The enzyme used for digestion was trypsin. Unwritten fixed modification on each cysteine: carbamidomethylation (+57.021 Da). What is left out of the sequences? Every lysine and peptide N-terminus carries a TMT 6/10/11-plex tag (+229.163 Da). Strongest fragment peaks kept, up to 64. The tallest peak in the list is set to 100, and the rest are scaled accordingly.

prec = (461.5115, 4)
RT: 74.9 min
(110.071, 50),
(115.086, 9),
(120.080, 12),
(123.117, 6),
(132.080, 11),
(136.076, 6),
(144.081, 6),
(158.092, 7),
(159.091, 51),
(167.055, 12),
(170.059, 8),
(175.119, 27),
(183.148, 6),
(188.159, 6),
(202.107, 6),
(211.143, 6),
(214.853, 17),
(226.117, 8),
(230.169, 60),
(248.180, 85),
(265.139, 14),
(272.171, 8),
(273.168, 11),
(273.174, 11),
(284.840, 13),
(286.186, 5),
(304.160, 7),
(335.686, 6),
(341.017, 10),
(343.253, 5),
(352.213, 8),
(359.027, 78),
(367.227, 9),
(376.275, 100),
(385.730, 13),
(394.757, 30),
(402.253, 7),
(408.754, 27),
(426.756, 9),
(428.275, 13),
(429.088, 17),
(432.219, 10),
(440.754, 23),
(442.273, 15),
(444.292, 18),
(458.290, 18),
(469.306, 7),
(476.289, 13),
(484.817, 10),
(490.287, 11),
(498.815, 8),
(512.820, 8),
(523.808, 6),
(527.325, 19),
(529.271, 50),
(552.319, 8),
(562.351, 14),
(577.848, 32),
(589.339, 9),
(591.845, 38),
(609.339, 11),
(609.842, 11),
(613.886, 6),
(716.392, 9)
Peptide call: M[Oxidation]RHPLVMGNWK (confidence 99%)
Formula: C77[13C]8H137N21[15N]2O18S2 | Theoretical neutral mass: 1842.0162 Da | Precursor error: +0.4 ppm | Bond coverage: 5 of 10 | Neutral mass: 1842.017 Da
Marked peaks:
y1	376.275
y2	562.351
b3^2	335.686
b5^2	440.754
b6^2	490.287
y2-NH3^2	273.168
y4-NH3	716.392
b2-CH4SO	469.306
imm. H	110.071
imm. W	159.091
whole tag	230.169